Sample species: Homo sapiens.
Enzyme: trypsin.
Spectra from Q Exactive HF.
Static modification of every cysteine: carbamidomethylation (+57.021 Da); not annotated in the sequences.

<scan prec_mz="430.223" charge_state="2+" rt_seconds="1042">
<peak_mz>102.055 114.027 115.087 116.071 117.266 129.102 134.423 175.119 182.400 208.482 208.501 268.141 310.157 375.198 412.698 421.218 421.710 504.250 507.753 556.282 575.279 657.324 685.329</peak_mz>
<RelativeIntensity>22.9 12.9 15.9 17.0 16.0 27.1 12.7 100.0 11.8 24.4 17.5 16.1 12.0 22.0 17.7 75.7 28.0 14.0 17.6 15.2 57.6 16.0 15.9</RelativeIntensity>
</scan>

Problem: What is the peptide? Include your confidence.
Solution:
1. QRAEAER (prob. 98%)

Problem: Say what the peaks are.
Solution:
  102.055 Imm-E
  175.119 y1
  268.141 b2-NH3
  375.198 y3
  421.218 precursor-H2O++
  421.710 precursor-NH3++
  504.250 y4
  556.282 b5
  575.279 y5
  685.329 b6

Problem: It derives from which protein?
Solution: Plectin (PLEC, Q15149), residues 1964 to 1970 (shared; other genes: 2).

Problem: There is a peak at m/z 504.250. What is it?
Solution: The peak at m/z 504.250 is assigned to y4, which represents the last 4 residues (EAER), charge 1+.

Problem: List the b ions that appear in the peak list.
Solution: b5 and b6.